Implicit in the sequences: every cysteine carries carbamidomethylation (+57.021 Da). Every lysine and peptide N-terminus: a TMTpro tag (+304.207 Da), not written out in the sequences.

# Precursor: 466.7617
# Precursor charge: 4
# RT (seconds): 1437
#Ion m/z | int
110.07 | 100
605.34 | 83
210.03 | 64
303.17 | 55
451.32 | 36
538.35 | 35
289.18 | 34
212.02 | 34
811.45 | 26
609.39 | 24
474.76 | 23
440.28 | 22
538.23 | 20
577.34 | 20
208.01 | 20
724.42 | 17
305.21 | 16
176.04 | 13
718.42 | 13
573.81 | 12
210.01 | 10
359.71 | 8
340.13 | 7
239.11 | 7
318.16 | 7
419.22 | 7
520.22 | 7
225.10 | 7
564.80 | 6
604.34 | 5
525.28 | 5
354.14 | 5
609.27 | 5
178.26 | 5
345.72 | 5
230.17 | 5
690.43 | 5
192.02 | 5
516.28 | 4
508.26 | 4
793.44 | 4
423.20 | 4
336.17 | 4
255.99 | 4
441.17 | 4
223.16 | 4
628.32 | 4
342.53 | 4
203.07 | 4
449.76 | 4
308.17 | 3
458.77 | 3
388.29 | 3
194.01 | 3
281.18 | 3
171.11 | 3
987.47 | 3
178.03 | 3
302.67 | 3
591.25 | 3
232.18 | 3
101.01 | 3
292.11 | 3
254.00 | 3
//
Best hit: YHIPTHSDASK (prob. 99%)
Modifications: only the fixed ones
Chemical formula: C71[13C]14H132N18[15N]4O24
Calculated monoisotopic mass: 1863.0136 Da
Error: +2.2 ppm
Matched intensity: 69%
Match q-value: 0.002
Protein match: PDZ and LIM domain protein 5 (Pdlim5, Q8CI51)
Residues: 251-261
Peptide ends: one end was not made by the enzyme
Interpreted peaks: 451.32 = y1, 538.35 = y2, 609.39 = y3, 724.42 = y4, 811.45 = y5, 474.76 = y6^2+, 525.28 = y7^2+, 573.81 = y8^2+, 605.34 = b2, 303.17 = b2^2+, 718.42 = b3, 359.71 = b3^2+, 458.77 = b5^2+, 628.32 = b8^2+, 419.22 = b8^3+, 793.44 = y5-18, 516.28 = y7-18^2+, 564.80 = y8-18^2+, 449.76 = b5-18^2+, 440.28 = a1, 577.34 = a2, 690.43 = a3, 203.07 = int(SD), 225.10 = int(HS), 239.11 = int(TH), 318.16 = int(PTH-18), 336.17 = int(PTH), 340.13 = int(HSD), 423.20 = int(PTHS), 441.17 = int(THSD), 538.23 = int(PTHSD), 609.27 = int(PTHSDA), 110.07 = imm H, 305.21 = intact tag

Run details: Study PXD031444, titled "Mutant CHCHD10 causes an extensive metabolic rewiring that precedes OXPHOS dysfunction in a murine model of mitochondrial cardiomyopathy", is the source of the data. Organism: Mus musculus. Protease used: trypsin. Which instrument and fragmentation? Orbitrap Fusion Lumos and HCD.